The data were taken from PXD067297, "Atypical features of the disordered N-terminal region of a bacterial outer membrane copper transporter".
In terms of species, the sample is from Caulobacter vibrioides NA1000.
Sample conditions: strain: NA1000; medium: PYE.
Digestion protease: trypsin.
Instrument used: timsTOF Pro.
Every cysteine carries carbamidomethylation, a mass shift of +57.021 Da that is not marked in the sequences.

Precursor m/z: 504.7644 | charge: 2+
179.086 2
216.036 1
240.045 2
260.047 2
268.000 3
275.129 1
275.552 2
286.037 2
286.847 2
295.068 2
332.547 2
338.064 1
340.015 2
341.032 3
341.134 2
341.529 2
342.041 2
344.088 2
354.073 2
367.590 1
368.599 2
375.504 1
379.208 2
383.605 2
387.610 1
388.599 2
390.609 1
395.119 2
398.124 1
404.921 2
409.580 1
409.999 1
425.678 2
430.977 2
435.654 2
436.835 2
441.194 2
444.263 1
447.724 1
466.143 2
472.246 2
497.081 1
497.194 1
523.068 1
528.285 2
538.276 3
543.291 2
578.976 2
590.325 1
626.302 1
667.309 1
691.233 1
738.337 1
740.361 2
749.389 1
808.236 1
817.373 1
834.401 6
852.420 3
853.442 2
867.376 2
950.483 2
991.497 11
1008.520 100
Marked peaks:
  379.21 y3+ +FGR
  852.42 y8+
  472.25 b4+
  543.29 b5+ +A
  834.40 b8+ +SFG
  817.37 b8-NH3+
  1008.52 p+
Proposed peptide: RSVEASFGR
Confidence: 90%
Mass error: -0.6 ppm; Backbone bonds with an ion: 5 of 8; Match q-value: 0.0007; Observed mass: 1007.514 Da; Residues the ladder does not order: S2-E4, F7-G8